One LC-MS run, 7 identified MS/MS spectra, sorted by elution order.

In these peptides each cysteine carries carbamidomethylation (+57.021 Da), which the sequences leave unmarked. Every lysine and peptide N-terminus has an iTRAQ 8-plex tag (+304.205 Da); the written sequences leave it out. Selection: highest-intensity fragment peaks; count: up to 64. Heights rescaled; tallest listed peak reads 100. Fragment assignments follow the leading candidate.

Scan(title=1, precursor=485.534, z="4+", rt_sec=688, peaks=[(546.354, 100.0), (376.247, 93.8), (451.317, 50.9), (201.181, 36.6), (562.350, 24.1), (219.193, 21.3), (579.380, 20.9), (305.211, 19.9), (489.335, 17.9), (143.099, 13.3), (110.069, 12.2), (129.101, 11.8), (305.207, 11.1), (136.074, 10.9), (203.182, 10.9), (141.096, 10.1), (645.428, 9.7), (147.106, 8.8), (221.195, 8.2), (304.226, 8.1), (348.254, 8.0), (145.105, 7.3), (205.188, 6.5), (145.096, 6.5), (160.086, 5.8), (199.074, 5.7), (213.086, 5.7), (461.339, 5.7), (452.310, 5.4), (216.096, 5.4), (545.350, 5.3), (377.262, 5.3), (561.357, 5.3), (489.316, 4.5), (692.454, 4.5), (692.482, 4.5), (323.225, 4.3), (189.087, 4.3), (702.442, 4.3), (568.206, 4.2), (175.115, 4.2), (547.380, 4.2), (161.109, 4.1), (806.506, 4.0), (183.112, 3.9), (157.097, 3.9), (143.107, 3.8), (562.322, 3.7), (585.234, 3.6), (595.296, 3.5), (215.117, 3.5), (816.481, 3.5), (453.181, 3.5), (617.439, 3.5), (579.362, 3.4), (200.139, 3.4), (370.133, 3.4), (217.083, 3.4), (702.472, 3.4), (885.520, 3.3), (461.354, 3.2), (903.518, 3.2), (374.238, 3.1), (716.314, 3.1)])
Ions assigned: 451.317 [y1], 579.380 [y2], 692.454 [y3], 806.506 [y4], 562.322 [y7++], 376.247 [b1], 489.335 [b2], 546.354 [b3], 645.428 [b4], 702.442 [b5], 816.481 [b7], 903.518 [b8], 562.350 [y2-NH3], 885.520 [b8-H2O], 348.254 [a1], 461.339 [a2], 129.101 [int(GV-CO)], 157.097 [int(GV)], 189.087 [int(SE-CO)], 216.096 [int(TN)], 217.083 [int(SE)], 305.211 [whole tag]
Peptide call: AIGVGGGSETNLQK, 99%
PTMs: only the fixed ones; Formula: C69[13C]14H143N23[15N]2O27

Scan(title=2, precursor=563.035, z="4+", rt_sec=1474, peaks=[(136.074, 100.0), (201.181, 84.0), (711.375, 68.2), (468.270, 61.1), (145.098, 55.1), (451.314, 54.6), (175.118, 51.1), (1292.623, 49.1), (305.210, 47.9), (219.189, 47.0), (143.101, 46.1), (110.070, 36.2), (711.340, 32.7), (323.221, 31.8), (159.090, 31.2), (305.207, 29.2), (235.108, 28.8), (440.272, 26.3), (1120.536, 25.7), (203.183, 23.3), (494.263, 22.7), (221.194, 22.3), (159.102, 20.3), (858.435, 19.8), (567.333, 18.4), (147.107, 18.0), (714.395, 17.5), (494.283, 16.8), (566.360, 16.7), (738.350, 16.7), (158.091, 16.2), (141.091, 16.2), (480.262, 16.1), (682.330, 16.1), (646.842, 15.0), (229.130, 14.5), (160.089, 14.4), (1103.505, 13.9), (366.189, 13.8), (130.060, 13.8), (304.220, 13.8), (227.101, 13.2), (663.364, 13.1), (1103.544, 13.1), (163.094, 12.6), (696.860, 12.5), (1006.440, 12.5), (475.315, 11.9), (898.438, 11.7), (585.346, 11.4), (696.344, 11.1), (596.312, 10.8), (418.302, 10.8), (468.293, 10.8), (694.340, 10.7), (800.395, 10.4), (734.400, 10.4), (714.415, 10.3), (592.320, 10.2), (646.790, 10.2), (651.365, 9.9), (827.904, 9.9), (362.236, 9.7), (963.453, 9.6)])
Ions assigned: 175.118 [y1], 494.263 [y4], 738.350 [y6], 1120.536 [y9], 1292.623 [y11], 696.344 [y12++], 468.270 [b1], 711.375 [b3], 858.435 [b4], 158.091 [y1-NH3], 229.130 [y2-NH3], 1006.440 [y8-NH3], 1103.505 [y9-NH3], 694.340 [b3-NH3], 136.074 [immonium Y], 305.210 [whole tag]
Peptide call: YQDFVTAPEREDFTAR, 99%
PTMs: only the fixed ones; Formula: C93[13C]7H149N26[15N]O32

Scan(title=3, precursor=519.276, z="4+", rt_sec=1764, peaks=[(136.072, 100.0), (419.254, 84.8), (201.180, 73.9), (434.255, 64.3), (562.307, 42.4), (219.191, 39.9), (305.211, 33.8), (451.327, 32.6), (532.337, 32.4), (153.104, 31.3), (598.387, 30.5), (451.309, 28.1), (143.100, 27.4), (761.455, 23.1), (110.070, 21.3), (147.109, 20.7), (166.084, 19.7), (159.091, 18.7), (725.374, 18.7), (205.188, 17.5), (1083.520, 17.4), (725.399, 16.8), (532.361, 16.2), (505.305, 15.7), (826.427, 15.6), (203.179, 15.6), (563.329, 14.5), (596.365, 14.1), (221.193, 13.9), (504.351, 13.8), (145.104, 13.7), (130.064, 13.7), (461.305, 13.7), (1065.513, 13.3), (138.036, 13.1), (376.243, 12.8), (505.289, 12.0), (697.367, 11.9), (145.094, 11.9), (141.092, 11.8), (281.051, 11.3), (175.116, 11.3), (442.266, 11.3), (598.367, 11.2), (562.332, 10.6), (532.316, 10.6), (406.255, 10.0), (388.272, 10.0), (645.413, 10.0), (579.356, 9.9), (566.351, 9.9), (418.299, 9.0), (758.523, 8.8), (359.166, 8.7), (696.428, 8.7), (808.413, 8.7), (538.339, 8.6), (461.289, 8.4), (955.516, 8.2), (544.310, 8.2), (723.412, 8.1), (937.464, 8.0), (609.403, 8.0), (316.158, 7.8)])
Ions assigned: 166.084 [y1], 598.387 [y2], 761.455 [y3], 434.255 [b1], 505.289 [b2], 562.307 [b3], 725.374 [b4], 826.427 [b5], 1083.520 [b7], 544.310 [b3-H2O], 808.413 [b5-H2O], 937.464 [b6-H2O], 1065.513 [b7-H2O], 406.255 [a1], 305.211 [whole tag]
Peptide call: EAGYTEQMVYKF, 99%
PTMs: only the fixed ones; Formula: C81[13C]14H144N20[15N]2O27S

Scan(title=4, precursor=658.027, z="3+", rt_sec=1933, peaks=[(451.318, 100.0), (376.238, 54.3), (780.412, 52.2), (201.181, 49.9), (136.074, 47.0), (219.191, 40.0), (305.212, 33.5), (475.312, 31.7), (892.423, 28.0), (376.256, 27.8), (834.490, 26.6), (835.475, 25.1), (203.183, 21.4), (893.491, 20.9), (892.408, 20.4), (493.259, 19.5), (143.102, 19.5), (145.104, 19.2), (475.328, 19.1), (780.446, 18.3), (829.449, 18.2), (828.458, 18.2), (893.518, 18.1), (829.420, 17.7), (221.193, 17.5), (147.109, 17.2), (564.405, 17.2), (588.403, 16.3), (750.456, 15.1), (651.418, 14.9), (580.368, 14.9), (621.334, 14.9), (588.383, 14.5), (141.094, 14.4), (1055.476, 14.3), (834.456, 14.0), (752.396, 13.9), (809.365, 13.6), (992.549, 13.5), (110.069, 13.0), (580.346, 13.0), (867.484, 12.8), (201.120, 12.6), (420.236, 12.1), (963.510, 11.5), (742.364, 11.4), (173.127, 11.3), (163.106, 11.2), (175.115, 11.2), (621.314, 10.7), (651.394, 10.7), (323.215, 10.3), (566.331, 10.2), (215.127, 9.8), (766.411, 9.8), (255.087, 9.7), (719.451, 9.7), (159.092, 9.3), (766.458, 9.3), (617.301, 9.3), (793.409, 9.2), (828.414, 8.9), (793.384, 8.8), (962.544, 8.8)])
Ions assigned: 451.318 [y1], 580.368 [y2], 651.394 [y3], 766.411 [y4], 867.484 [y5], 376.256 [b1], 580.346 [b3], 780.412 [b5], 893.491 [b6], 962.544 [y6-H2O], 305.212 [whole tag]
Peptide call: AFGAEIVLTDAEK, 99%
PTMs: only the fixed ones; Formula: C75[13C]14H146N20[15N]2O27

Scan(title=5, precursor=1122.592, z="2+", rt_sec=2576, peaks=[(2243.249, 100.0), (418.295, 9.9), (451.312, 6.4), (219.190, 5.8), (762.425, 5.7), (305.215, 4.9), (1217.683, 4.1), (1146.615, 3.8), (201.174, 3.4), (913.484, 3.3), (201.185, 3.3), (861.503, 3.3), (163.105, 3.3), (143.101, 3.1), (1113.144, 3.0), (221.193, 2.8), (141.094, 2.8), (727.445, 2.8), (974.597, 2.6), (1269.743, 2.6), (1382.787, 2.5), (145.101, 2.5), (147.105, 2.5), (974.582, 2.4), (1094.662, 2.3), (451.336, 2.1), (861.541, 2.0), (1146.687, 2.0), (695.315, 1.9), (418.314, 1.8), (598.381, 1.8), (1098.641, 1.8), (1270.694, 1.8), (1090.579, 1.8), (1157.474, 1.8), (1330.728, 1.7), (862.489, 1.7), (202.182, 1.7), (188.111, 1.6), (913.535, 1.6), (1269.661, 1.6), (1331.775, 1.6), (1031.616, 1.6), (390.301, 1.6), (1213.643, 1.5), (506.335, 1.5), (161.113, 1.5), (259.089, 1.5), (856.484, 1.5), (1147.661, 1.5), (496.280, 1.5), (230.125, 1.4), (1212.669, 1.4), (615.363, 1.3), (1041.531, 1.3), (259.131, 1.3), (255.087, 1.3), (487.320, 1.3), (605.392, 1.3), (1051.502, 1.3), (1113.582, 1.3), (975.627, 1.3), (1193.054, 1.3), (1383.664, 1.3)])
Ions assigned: 451.312 [y1], 598.381 [y2], 856.484 [y4], 913.484 [y5], 1269.661 [y9], 418.295 [b1], 762.425 [b4], 861.503 [b5], 487.320 [b2-H2O], 390.301 [a1], 605.392 [a3], 1113.582 [parent-H2O++]
Peptide call: ISQEVNGDALGEEFK, 99%
PTMs: only the fixed ones; Formula: C84[13C]14H158N24[15N]2O33

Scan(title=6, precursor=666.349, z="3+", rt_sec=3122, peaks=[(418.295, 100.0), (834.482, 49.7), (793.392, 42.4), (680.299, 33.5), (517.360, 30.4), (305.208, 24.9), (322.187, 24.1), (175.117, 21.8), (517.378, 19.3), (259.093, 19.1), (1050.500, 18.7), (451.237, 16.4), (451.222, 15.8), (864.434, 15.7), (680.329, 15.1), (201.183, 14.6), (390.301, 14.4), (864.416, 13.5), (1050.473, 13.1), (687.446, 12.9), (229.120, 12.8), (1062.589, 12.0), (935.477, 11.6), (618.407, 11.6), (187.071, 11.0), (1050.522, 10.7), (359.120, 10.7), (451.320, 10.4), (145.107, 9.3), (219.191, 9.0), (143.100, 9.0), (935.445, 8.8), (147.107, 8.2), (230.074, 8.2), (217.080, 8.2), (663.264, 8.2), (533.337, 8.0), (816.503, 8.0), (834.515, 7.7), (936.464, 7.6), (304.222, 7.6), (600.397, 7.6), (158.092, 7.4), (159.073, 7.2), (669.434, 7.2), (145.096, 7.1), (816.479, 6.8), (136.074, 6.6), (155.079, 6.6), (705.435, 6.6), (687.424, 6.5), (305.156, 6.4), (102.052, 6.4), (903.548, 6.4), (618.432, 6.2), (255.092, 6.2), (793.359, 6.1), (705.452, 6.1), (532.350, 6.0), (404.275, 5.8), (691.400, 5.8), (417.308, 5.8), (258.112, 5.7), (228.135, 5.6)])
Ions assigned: 175.117 [y1], 322.187 [y2], 451.237 [y3], 680.299 [y5], 793.392 [y6], 864.416 [y7], 935.445 [y8], 1050.473 [y9], 418.295 [b1], 517.360 [b2], 618.407 [b3], 705.452 [b4], 834.482 [b5], 1062.589 [b7], 158.092 [y1-NH3], 305.156 [y2-NH3], 663.264 [y5-NH3], 600.397 [b3-H2O], 687.424 [b4-H2O], 816.479 [b5-H2O], 390.301 [a1], 187.071 [int(DA)], 217.080 [int(SE)], 230.074 [int(ND)], 359.120 [int(NDE)]
Peptide call: IVTSEIDAALNDEFR, 99%
PTMs: only the fixed ones; Formula: C80[13C]7H141N22[15N]O30

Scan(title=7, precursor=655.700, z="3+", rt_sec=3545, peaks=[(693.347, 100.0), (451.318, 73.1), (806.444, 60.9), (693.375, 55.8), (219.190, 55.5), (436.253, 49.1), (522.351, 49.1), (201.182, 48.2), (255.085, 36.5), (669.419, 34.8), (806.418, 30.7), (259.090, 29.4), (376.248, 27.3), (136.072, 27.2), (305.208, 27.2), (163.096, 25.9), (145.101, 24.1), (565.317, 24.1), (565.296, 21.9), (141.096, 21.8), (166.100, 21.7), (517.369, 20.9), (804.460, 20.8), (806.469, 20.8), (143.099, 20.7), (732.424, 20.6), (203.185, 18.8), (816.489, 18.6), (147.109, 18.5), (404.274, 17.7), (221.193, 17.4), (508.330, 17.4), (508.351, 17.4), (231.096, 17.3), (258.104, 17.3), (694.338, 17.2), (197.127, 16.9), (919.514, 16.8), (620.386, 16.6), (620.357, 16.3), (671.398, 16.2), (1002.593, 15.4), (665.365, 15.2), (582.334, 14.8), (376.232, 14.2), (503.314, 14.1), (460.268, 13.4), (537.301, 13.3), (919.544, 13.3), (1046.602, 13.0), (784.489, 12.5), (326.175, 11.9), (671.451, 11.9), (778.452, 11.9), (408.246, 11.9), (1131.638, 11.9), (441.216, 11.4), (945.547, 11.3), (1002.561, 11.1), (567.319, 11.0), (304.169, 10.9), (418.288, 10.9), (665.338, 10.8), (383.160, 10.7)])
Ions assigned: 451.318 [y1], 522.351 [y2], 669.419 [y3], 816.489 [y4], 945.547 [y5], 1046.602 [y6], 436.253 [b1], 565.296 [b2], 693.347 [b3], 806.444 [b4], 919.514 [b5], 1002.561 [b6-H2O], 537.301 [a2], 665.365 [a3]
Peptide call: MEQIITEFFAK, 99%
PTMs: only the fixed ones; Formula: C77[13C]14H145N19[15N]2O24S

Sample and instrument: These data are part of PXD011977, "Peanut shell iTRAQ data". Sample organism: Arachis hypogaea. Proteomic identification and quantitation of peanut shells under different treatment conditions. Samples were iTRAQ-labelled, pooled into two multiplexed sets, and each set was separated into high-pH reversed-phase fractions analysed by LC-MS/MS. Sample details: run type: fraction series; material: shell; extract: high-pH reversed-phase peptide fraction; itraq channels: mixed treatment conditions. Digestion of the proteins employed trypsin. The spectra were recorded on TripleTOF 5600.